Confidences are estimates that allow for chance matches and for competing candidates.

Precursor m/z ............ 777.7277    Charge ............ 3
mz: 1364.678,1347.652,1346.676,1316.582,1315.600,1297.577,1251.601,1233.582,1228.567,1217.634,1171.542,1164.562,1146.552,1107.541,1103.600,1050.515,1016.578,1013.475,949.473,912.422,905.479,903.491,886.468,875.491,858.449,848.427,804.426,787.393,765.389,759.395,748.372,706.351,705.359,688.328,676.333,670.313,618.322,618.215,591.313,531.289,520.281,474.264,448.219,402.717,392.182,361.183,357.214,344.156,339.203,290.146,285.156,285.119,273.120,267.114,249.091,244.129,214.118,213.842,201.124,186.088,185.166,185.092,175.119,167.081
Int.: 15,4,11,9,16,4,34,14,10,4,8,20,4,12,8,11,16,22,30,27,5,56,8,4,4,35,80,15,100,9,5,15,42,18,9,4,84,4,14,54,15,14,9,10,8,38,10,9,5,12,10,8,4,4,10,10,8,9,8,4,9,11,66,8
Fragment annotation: 175.119 (y1+) | 186.088 (internal-AN) | 201.124 (internal-LS) | 214.118 (internal-NV) | 244.129 (b2+) | 249.091 (internal-TM(ox)) | 273.120 (y2-NH3+) | 285.156 (internal-ANV) | 290.146 (y2+) | 339.203 (b3-H2O+) | 344.156 (y3-NH3+) | 357.214 (b3+) | 361.183 (y3+) | 392.182 (internal-DLY) | 402.717 (b7++) | 448.219 (internal-YANV) | 474.264 (y4+) | 520.281 (b4+) | 531.289 (y5+) | 591.313 (b5+) | 618.322 (y6+) | 688.328 (b6-NH3+) | 705.359 (b6+) | 765.389 (y7+) | 787.393 (b7-NH3+) | 804.426 (b7+) | 848.427 (b16-H2O++) | 886.468 (b8-NH3+) | 903.491 (b8+) | 912.422 (y8+) | 949.473 (y9-CH4SO+) | 1013.475 (y9+) | 1016.578 (b9+) | 1103.600 (b10+) | 1107.541 (y11-CH4SO+) | 1164.562 (y12-CH4SO+) | 1171.542 (y11+) | 1228.567 (y12+) | 1251.601 (y13-CH4SO+) | 1297.577 (y13-H2O+) | 1315.600 (y13+) | 1364.678 (y14-CH4SO+)
Plausible peptides:
1. KDLYANVVLSGGTTM(ox)FSGIADR - 0.99
Elemental formula: C101H163N27O34S
Error: +1.6 ppm
From protein: Actin (DPMN_090958, A0A9D4QYS5)
Position in protein: 292-313
Protein's organism: Dreissena polymorpha
Observed mass: 2330.161 Da

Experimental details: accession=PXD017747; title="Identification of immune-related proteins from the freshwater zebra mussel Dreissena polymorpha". Material from Dreissena polymorpha was analysed. The peptides come from proteins digested with trypsin. Analysis was carried out on Q Exactive HF.